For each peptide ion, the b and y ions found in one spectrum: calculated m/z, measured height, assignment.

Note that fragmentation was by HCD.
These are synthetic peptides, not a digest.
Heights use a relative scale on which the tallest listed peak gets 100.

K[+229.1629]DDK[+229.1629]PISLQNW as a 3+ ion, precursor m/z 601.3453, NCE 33
205.097=33% "y1",319.140=26% "y2",
447.199=2% "y3",473.292=100% "b2",
521.818=12% "b5++",560.283=11% "y4",
578.361=82% "b6++",588.319=35% "b3",
621.877=68% "b7++",678.419=55% "b8++",
742.448=83% "b9++",799.469=45% "b10++"

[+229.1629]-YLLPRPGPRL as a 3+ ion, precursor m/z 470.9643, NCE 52
132.102=2% "y1",385.256=3% "y3",
393.234=100% "b1",396.746=3% "y7++",
436.781=3% "b5++",442.277=6% "y4",
453.288=2% "y8++",506.318=42% "b2",
513.819=1% "b7++",539.330=15% "y5",
619.402=11% "b3"

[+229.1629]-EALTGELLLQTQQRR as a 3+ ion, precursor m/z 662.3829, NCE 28
175.119=60% "y1",331.220=10% "y2",
344.696=5% "y5++",359.213=26% "b1",
430.250=12% "b2",465.267=7% "y7++",
521.809=5% "y8++",543.334=17% "b3",
578.352=29% "y9++",644.382=21% "b4",
701.403=21% "b5",721.907=14% "y12++",
778.449=10% "y13++",813.968=26% "y14++",
816.443=9% "y6",830.446=100% "b6",
906.015=24% "b14++",929.528=12% "y7",
943.530=64% "b7",1056.614=28% "b8",
1169.698=19% "b9"

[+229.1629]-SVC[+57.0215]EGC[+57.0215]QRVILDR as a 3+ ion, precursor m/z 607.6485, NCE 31
175.119=93% "y1",290.146=4% "y2",
317.202=7% "b1",403.230=8% "y3",
416.271=10% "b2",450.275=2% "y7++",
516.314=13% "y4",558.801=37% "y9++",
576.301=12% "b3",603.781=13% "b8++",
615.382=16% "y5",623.322=3% "y10++",
703.337=4% "y11++",705.344=26% "b4",
709.858=17% "b10++",752.872=7% "y12++",
762.365=12% "b5",766.400=14% "b11++",
823.913=100% "b12++",922.396=6% "b6",
1050.455=2% "b7"